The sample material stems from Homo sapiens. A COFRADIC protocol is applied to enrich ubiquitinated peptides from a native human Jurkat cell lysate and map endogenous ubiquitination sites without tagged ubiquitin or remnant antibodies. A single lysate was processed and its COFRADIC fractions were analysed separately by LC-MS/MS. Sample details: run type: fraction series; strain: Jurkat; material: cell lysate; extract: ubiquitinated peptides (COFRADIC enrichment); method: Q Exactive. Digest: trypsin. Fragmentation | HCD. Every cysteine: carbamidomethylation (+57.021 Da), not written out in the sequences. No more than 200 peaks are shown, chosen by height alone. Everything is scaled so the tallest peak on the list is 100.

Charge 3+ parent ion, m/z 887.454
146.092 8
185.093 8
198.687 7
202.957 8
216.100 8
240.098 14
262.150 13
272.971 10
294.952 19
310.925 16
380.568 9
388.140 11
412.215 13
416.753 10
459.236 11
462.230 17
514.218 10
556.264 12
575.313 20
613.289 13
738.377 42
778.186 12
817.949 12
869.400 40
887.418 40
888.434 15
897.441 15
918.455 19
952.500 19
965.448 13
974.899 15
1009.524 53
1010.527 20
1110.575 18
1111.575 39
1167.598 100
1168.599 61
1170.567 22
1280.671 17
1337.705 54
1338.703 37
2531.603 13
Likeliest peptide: QQPDTEAVLNGK[Acetyl]GLGTGTLYIAESR 80%; or [Acetyl]-QQPDTEAVLNGKGLGTGTLYIAESR 10%
The site of the modification is ambiguous.
Peak assignments, taking the likeliest candidate:
m/z 262.150: y2
m/z 462.230: y4
m/z 575.313: y5
m/z 738.377: y6
m/z 952.500: y8
m/z 1009.524: y9
m/z 1110.575: y10
m/z 1167.598: y11
m/z 1280.671: y12
m/z 1337.705: y13
m/z 869.400: b8
m/z 240.098: b2-NH3
m/z 965.448: b9-NH3
m/z 1010.527: y9 isotope
m/z 1168.599: y11 isotope
m/z 1338.703: y13 isotope